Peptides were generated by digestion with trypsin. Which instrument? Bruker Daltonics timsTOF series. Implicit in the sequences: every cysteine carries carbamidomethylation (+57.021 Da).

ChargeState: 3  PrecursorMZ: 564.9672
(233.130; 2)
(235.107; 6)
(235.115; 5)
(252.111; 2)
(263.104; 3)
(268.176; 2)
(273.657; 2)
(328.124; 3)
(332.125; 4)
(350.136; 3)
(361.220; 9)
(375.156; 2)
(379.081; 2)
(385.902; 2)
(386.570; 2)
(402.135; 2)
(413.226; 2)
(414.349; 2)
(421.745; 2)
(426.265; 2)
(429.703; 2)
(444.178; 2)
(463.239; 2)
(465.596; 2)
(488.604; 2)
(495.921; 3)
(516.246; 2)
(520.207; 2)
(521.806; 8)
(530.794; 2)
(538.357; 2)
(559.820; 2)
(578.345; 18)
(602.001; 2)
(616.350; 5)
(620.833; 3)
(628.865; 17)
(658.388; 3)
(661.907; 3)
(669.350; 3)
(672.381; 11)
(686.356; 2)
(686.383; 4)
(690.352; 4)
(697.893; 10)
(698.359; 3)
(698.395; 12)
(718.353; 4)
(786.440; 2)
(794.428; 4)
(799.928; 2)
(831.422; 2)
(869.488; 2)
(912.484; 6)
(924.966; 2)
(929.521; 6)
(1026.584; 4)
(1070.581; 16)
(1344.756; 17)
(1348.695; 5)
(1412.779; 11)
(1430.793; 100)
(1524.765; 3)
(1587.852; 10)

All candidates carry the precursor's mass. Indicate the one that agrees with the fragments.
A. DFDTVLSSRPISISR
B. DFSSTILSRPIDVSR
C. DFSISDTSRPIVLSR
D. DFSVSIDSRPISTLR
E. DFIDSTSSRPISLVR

B, namely DFSSTILSRPIDVSR.

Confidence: very strong
Fragment annotation:
235.107: a2
263.104: b2
332.125: b3-H2O
350.136: b3
361.220: y3
413.226: y7-NH3++
421.745: y7++
520.207: b5-H2O
521.806: y9++
578.345: y10++
628.865: y11++
669.350: y6-NH3
672.381: y12++
686.383: y6
912.484: y8-NH3
929.521: y8
1412.779: y13-H2O
1430.793: y13